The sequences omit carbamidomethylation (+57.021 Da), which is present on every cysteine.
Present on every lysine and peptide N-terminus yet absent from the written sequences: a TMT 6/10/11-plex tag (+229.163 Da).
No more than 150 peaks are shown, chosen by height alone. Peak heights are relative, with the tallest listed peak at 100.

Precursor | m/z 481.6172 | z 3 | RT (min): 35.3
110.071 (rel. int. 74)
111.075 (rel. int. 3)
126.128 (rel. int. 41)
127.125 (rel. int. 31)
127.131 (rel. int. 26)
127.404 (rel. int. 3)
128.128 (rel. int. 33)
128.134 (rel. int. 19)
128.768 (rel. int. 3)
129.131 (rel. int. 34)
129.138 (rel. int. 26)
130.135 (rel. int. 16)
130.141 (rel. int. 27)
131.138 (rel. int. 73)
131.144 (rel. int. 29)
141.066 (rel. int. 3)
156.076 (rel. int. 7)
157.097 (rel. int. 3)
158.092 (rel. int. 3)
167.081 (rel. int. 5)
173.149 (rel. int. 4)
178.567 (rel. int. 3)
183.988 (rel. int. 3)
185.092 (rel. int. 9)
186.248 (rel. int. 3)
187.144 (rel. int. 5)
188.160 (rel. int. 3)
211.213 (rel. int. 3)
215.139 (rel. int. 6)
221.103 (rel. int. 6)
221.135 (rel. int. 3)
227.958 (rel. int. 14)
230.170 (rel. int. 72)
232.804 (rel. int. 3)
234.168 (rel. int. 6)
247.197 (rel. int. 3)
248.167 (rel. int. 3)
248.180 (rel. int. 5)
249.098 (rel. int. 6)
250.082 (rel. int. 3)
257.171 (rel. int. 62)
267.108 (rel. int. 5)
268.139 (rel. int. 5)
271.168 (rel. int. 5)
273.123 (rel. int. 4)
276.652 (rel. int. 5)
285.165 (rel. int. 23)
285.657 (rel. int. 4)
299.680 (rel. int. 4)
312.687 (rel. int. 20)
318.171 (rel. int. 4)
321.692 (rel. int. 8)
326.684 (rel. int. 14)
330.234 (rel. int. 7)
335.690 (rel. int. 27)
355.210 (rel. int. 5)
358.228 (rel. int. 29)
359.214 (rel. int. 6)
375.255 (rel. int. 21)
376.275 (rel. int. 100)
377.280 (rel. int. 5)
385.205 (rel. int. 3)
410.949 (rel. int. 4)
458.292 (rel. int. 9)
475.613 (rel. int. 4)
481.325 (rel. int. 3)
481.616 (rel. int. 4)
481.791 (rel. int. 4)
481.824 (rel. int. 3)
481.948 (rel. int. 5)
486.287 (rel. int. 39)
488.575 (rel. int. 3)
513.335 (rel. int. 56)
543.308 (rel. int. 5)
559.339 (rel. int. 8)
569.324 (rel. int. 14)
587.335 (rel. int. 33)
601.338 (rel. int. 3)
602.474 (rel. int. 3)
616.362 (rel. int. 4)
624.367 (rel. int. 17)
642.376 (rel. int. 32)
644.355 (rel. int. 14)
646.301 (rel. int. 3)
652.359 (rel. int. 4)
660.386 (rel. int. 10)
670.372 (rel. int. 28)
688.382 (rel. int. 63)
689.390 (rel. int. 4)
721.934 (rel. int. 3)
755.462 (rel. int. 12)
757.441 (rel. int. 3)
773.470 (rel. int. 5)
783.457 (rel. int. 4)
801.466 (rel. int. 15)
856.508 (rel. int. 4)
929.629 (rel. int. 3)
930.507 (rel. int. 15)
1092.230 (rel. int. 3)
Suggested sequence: QQTTIEHK
Probability: 0.99
Modifications: only the fixed ones
Molecular formula: C57[13C]8H109N15[15N]2O19
Calculated mass: 1441.8295 Da
Precursor mass error: +0.2 ppm
Backbone bonds with an ion: 7 of 7
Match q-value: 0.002
Observed mass: 1441.830 Da
Specificity: one end was not made by the enzyme
Residues the ladder does not order: none
Annotation: 110.07 [Imm-H]; 111.08 [Imm-H 13C]; 126.13 [tag reporter]; 127.13 [tag reporter]; 127.13 [tag reporter]; 128.13 [tag reporter]; 128.13 [tag reporter]; 129.13 [tag reporter]; 129.14 [tag reporter]; 130.14 [tag reporter]; 130.14 [tag reporter]; 131.14 [tag reporter]; 131.14 [tag reporter]; 187.14 [int TI-CO]; 215.14 [int TI]; 230.17 [cleaved tag]; 249.10 [int EH-H2O]; 257.17 [y2^2+]; 267.11 [int EH]; 312.69 [y3-H2O^2+]; 321.69 [y3^2+]; 330.23 [a1]; 358.23 [b1]; 376.28 [y1]; 377.28 [y1 13C]; 458.29 [a2]; 475.61 [precursor-H2O^3+]; 481.62 [precursor^3+]; 481.95 [precursor^3+ 13C]; 486.29 [b2]; 513.34 [y2]; 543.31 [y7^2+]; 559.34 [a3]; 569.32 [b3-H2O]; 587.34 [b3]; 624.37 [y3-H2O]; 642.38 [y3]; 660.39 [a4]; 670.37 [b4-H2O]; 688.38 [b4]; 689.39 [b4 13C]; 755.46 [y4]; 773.47 [a5]; 783.46 [b5-H2O]; 801.47 [b5]; 856.51 [y5]; 930.51 [b6]

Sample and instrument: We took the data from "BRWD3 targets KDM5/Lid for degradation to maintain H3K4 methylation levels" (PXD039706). Origin (species): Drosophila melanogaster. Recorded for this sample: material: embryos; time: 18-24 h after egg laying; extract: anti-HA immunoprecipitation; mixed conditions: BRWD3-HA IP and Oregon-R control IP, 3 replicates each. Protease for the digest: trypsin. Setup: Orbitrap Fusion, HCD.